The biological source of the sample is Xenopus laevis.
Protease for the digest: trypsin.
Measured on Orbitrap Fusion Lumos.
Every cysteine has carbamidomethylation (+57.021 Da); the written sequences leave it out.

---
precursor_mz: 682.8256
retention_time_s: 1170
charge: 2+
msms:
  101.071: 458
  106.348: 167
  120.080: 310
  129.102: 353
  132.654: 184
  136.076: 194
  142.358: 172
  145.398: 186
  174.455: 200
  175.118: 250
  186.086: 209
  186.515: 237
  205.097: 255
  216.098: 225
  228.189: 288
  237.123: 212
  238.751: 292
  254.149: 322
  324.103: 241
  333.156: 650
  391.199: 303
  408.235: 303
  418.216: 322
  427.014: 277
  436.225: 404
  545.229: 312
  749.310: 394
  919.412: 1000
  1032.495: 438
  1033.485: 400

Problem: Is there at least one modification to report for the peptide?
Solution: None.

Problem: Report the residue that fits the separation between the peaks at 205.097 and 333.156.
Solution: The gap comes to 128.059. The residue that fits is glutamine (Q), residue mass 128.059.

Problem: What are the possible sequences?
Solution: FGQLGLNDETDR [99%]

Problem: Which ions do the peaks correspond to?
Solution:
101.071  Q immonium
120.080  F immonium
175.118  y1
205.097  b2
333.156  b3
749.310  y6
919.412  y8
1032.495  y9

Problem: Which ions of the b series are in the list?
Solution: b2 and b3.